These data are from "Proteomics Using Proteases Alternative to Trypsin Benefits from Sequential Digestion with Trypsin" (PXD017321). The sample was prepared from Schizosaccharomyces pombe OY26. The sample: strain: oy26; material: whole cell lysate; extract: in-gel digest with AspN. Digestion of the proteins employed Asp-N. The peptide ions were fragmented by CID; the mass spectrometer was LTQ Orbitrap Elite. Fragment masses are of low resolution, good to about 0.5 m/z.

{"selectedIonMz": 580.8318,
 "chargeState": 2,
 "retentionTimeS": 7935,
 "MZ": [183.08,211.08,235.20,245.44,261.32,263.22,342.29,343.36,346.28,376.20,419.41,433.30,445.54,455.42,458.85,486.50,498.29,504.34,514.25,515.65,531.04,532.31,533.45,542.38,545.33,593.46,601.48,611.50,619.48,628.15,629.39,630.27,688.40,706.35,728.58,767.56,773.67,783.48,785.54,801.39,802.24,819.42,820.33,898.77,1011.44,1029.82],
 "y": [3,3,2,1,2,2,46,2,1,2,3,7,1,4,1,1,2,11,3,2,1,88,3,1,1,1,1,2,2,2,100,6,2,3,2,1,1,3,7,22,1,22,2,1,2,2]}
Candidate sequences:
#1 DFIGVSSIPLL	0.99
PTMs: none; Molecular formula: C55H89N11O16; Calculated monoisotopic mass: 1159.6489 Da; Share of listed intensity explained: 89%; Organism: Schizosaccharomyces pombe; Neutral mass: 1159.649 Da
Fragment ions:
- 235.20: a2
- 342.29: y3
- 376.20: b3
- 433.30: b4
- 455.42: y4
- 504.34: a5
- 514.25: b5-H2O
- 532.31: b5
- 533.45: b5 iso1
- 611.50: y6-H2O
- 619.48: b6
- 629.39: y6
- 630.27: y6 iso1
- 688.40: b7-H2O
- 706.35: b7
- 728.58: y7
- 785.54: y8
- 801.39: b8-H2O
- 802.24: b8-H2O iso1
- 819.42: b8
- 820.33: b8 iso1